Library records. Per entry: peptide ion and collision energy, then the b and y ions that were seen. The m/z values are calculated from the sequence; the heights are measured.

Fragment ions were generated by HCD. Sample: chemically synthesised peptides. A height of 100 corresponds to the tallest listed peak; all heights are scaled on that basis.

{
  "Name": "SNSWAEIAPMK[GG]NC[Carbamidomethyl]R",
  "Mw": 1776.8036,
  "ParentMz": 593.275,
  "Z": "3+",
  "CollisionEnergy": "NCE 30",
  "peakList": [[175.12,3,"y(1)"],[202.08,35,"b(2)"],[289.11,10,"b(3)"],[335.15,3,"y(2)"],[346.17,2,"y(4)++"],[411.69,2,"y(5)++"],[449.19,12,"y(3)"],[460.22,98,"y(6)++"],[475.19,3,"b(4)"],[495.73,26,"y(7)++"],[552.28,3,"y(8)++"],[616.80,2,"y(9)++"],[652.32,7,"y(10)++"],[675.27,3,"b(6)"],[691.33,16,"y(4)"],[745.36,3,"y(11)++"],[788.36,2,"b(7)"],[788.87,2,"y(12)++"],[822.37,12,"y(5)"],[919.42,100,"y(6)"],[990.46,37,"y(7)"],[1103.54,9,"y(8)"],[1232.59,4,"y(9)"],[1303.62,4,"y(10)"]]
}

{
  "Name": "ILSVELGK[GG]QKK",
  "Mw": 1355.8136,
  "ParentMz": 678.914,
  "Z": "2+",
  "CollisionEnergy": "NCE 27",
  "peakList": [[147.11,22,"y(1)"],[227.18,27,"b(2)"],[275.21,4,"y(2)"],[314.21,15,"b(3)"],[403.27,5,"y(3)"],[472.78,4,"y(7)++"],[522.31,18,"y(8)++"],[542.32,12,"b(5)"],[565.83,100,"y(9)++"],[622.37,41,"y(10)++"],[645.40,5,"y(4)"],[702.43,40,"y(5)"],[815.51,36,"y(6)"],[944.55,55,"y(7)"],[1043.62,17,"y(8)"],[1130.65,86,"y(9)"],[1210.72,7,"b(10)"],[1243.74,4,"y(10)"]]
}

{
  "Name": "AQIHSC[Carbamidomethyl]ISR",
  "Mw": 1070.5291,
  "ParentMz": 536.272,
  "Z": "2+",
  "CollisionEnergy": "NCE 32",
  "peakList": [[175.12,11,"y(1)"],[200.10,87,"b(2)"],[262.15,5,"y(2)"],[313.19,7,"b(3)"],[375.24,3,"y(3)"],[380.18,74,"y(6)++"],[436.72,31,"y(7)++"],[450.25,9,"b(4)"],[500.75,3,"y(8)++"],[535.27,13,"y(4)"],[622.30,86,"y(5)"],[759.36,100,"y(6)"],[872.44,60,"y(7)"],[897.42,3,"b(8)"]]
}

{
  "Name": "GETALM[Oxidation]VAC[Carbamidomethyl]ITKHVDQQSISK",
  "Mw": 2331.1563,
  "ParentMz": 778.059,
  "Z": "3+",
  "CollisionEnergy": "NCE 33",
  "peakList": [[147.11,23,"y(1)"],[187.07,100,"b(2)"],[234.14,77,"y(2)"],[288.12,79,"b(3)"],[347.23,22,"y(3)"],[359.16,36,"b(4)"],[434.26,31,"y(4)"],[472.24,12,"b(5)"],[521.27,39,"y(9)++"],[562.32,10,"y(5)"],[585.32,7,"y(10)++"],[619.28,8,"b(6)"],[690.38,42,"y(6)"],[692.38,12,"y(12)++"],[764.39,9,"b(14)++"],[772.40,46,"y(13)++"],[789.38,8,"b(8)"],[805.41,63,"y(7)"],[807.92,94,"y(14)++"],[857.45,80,"y(15)++"],[904.47,46,"y(8)"],[930.97,73,"y(16)++"],[987.51,24,"y(17)++"],[1023.03,20,"y(18)++"],[1041.53,86,"y(9)"],[1169.63,22,"y(10)"],[1270.68,43,"y(11)"],[1383.76,10,"y(12)"],[1543.79,7,"y(13)"],[1614.83,10,"y(14)"]]
}

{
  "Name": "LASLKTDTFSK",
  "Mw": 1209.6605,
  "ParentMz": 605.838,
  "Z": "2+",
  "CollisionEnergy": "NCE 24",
  "peakList": [[147.11,11,"y(1)"],[185.13,22,"b(2)"],[234.14,21,"y(2)"],[272.16,18,"b(3)"],[381.21,4,"y(3)"],[385.24,8,"b(4)"],[413.72,6,"y(7)++"],[470.26,6,"y(8)++"],[482.26,32,"y(4)"],[513.34,5,"b(5)"],[513.78,100,"y(9)++"],[549.30,41,"y(10)++"],[614.39,2,"b(6)"],[698.34,40,"y(6)"],[729.41,26,"b(7)"],[826.43,35,"y(7)"],[830.46,2,"b(8)"],[939.51,11,"y(8)"],[977.53,10,"b(9)"],[1026.55,27,"y(9)"],[1064.56,9,"b(10)"],[1097.58,4,"y(10)"]]
}

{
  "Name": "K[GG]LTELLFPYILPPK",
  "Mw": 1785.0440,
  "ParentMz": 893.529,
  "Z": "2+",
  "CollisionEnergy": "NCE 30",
  "peakList": [[147.11,2,"y(1)"],[244.17,14,"y(2)"],[341.22,100,"y(3)"],[356.23,21,"b(2)"],[454.30,11,"y(4)"],[457.28,15,"b(3)"],[586.32,7,"b(4)"],[699.40,15,"b(5)"],[812.49,15,"b(6)"],[827.50,24,"y(7)"],[959.56,17,"b(7)"],[974.57,28,"y(8)"],[1087.66,22,"y(9)"],[1200.74,11,"y(10)"],[1219.67,3,"b(9)"],[1329.78,8,"y(11)"],[1332.76,5,"b(10)"],[1430.83,24,"y(12)"],[1445.84,8,"b(11)"],[1543.91,3,"y(13)"]]
}

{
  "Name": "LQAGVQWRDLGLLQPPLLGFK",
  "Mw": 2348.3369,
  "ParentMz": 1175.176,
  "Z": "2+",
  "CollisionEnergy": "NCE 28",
  "peakList": [[351.20,9,"y(3)"],[464.29,9,"y(4)"],[771.48,100,"y(7)"],[1054.54,9,"b(9)"],[1450.82,9,"b(13)"],[1578.88,45,"b(14)"]]
}